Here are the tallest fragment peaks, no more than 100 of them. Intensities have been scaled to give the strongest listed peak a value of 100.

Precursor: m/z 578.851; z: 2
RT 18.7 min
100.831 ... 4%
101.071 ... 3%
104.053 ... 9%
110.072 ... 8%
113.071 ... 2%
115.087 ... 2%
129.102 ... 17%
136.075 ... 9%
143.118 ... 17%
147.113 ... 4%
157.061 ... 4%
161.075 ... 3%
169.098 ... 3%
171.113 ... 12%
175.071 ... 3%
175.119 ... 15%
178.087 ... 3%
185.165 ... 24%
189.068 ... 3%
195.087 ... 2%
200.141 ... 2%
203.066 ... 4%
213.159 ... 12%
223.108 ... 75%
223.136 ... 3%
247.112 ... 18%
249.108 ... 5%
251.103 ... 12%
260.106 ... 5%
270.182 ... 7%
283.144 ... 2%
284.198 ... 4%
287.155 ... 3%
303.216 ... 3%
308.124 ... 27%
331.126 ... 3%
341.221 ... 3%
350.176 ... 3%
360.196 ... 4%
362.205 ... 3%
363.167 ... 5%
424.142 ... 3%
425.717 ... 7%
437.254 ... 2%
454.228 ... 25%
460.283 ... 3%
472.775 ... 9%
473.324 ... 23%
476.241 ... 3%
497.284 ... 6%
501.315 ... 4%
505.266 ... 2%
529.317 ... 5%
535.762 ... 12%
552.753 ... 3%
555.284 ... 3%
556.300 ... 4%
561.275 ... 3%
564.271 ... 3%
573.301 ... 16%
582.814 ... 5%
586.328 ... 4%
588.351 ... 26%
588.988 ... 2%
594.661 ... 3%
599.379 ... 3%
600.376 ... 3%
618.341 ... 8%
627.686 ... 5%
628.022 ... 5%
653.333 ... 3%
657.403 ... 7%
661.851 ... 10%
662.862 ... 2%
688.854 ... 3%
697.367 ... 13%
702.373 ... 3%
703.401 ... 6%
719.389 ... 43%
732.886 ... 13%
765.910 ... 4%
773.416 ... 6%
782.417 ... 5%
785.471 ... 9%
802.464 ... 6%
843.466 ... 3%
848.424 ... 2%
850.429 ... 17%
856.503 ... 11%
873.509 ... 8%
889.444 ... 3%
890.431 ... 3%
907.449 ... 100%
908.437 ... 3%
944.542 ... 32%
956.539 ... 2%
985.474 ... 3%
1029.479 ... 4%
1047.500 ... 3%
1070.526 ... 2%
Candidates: {"VIAAVDKALEK": "very likely, 90%"}
Theoretical neutral mass: 1155.6863 Da | Bond coverage: 6 of 10 | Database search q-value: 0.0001 | Organism: Akkermansia muciniphila
Marked peaks:
944.54	y9
185.17	a2
129.10	y1-H2O
213.16	b2
472.78	y9++
873.51	y8
497.28	b10-NH3++
802.46	y7
703.40	y6
529.32	y10++
147.11	y1
284.20	b3
437.25	y8++
Another precursor seems to contribute: SYGMMDGIKR (2+, m/z 579.28): y1 175.12, b2 251.10, y2 303.22, b3 308.12, y4 473.32, y5 588.35, y6 719.39, y7 850.43, y8 907.45

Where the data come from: This sample is of Akkermansia muciniphila ATCC BAA-835 origin. Recorded for this sample: strain: MucT (ATCC BAA-835); material: cells; medium: basal medium; treatment: vehicle control; time: 21 h. The peptides result from digestion with trypsin. The fragmentation method was HCD, and the measurements were made on Orbitrap Exploris 480.